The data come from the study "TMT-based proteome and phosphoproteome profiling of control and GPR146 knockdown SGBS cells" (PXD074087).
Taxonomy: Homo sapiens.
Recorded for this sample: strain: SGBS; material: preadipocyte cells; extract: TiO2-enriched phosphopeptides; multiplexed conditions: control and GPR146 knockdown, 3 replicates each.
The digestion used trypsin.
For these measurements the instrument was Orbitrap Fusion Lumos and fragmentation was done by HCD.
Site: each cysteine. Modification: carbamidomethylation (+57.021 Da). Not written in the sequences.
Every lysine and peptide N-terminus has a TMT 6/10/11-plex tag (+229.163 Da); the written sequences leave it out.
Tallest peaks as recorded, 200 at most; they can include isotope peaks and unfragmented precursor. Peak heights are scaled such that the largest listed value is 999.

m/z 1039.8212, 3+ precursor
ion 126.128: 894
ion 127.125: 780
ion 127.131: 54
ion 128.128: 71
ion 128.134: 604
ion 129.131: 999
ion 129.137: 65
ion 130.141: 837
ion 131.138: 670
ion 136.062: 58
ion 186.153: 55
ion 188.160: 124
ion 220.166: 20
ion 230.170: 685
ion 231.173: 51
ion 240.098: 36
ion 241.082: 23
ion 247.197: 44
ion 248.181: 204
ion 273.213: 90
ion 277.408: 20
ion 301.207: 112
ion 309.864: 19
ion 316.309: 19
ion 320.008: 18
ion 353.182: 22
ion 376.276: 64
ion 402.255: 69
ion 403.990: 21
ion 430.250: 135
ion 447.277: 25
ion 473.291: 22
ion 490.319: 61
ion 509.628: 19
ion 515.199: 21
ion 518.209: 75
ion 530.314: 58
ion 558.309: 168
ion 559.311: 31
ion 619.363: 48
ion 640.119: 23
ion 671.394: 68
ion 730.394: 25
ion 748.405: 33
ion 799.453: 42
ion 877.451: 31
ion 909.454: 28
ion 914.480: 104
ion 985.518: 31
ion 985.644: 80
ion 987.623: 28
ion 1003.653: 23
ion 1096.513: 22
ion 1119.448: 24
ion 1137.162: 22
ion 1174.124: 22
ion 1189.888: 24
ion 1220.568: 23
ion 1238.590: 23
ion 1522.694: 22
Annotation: y1 (376.28) | y2 (490.32) | y3 (619.36) | y4 (748.41) | y5 (877.45) | b1 (301.21) | b2 (430.25) | b3 (558.31) | b4 (671.39) | b5 (799.45) | b6 (914.48) | b7 (985.52) | y2-NH3 (473.29) | y4-H2O (730.39) | a1 (273.21) | a2 (402.26) | a3 (530.31) | cleaved tag (230.17) | tag reporter (126.13) | tag reporter (127.13) | tag reporter (127.13) | tag reporter (128.13) | tag reporter (128.13) | tag reporter (129.13) | tag reporter (129.14) | tag reporter (130.14) | tag reporter (131.14) | cleaved tag 13C (231.17) | b3 13C (559.31)
First choice: AEQLQDAEEEKDDS[Phospho]NEEENK
Chance of being right: 99%
Mods: phosphorylation on S14
Chemical formula: C116[13C]12H205N29[15N]3O55P
Monoisotopic mass: 3116.4279 Da
Intensity explained: 85%
Neutral mass: 3116.442 Da